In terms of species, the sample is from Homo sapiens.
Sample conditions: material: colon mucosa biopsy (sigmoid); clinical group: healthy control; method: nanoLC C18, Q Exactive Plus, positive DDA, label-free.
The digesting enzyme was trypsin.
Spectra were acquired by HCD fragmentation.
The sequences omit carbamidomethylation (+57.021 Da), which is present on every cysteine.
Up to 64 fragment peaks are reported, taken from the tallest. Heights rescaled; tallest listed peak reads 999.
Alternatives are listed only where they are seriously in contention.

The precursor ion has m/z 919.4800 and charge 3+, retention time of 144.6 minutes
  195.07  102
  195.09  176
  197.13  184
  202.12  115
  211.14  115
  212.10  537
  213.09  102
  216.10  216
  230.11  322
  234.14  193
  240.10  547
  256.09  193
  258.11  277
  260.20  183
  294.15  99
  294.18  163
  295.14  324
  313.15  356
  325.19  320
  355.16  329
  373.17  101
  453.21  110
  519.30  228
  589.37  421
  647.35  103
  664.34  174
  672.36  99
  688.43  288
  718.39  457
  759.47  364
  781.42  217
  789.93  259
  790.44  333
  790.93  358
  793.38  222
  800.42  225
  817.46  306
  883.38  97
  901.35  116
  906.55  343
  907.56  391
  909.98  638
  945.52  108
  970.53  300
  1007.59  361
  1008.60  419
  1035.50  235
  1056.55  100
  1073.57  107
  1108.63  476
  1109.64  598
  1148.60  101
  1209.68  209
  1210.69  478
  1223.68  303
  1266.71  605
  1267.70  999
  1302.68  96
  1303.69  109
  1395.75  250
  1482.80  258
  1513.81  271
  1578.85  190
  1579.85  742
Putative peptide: [Carbamyl]-YLTWASRQEPSQGTTTFAVTSILR
Certainty: 0.90
Also possible: n/a
Modifications: carbamylation on the N-terminus; Bond coverage: 9 of 23; Protein: Immunoglobulin heavy constant alpha 1 (IGHA1, P01876); Protein positions: 276-299; Organism: Homo sapiens; Neutral mass: 2755.418 Da; Order not shown by the fragments: Y1-E9, P10-Q12, T20-R24
Fragment annotation: 589.37 (y5), 688.43 (y6), 759.47 (y7), 906.55 (y8), 1007.59 (y9), 1108.63 (y10), 1209.68 (y11), 1266.71 (y12), 1578.85 (y15), 789.93 (y15++), 781.42 (y15-NH3++), 909.98 (y17-NH3++), 295.14 (internal PSQ-H2O), 313.15 (internal PSQ), 355.16 (internal QEP), 907.56 (y8 isotope)